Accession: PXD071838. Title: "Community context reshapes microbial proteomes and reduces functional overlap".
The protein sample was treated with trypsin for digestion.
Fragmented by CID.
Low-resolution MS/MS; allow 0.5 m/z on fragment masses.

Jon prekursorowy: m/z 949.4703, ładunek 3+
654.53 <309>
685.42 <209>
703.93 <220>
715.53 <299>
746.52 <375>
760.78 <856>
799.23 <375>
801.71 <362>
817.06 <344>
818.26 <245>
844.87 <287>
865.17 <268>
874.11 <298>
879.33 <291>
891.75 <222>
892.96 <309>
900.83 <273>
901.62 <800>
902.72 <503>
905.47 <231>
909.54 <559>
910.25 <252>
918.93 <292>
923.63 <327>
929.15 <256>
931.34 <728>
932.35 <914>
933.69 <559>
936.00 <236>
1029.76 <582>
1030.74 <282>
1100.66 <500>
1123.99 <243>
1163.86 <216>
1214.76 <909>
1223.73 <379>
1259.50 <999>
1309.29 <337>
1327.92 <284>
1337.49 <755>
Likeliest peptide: DPATGENKLM(+15.99)GEFLINAQGEDVVAGVR 90%
Formula: C121H196N34O43S; Theoretical neutral mass: 2845.3916 Da; Intensity explained: 43%; Neutral mass: 2845.389 Da; Residues whose order the peaks leave open: D1-N7, K8-F13, G19-E20, V22-R27
Marked peaks: 685.42 (b7) | 703.93 (b13^2) | 715.53 (y7) | 760.78 (b14^2) | 817.06 (b15^2) | 865.17 (b16-H2O^2) | 874.11 (b16^2) | 901.62 (y9) | 902.72 (y9 13C) | 909.54 (b17^2) | 1029.76 (y10) | 1030.74 (y10 13C) | 1100.66 (y11) | 1123.99 (b21^2) | 1214.76 (y12) | 1327.92 (b26-H2O^2 or y13)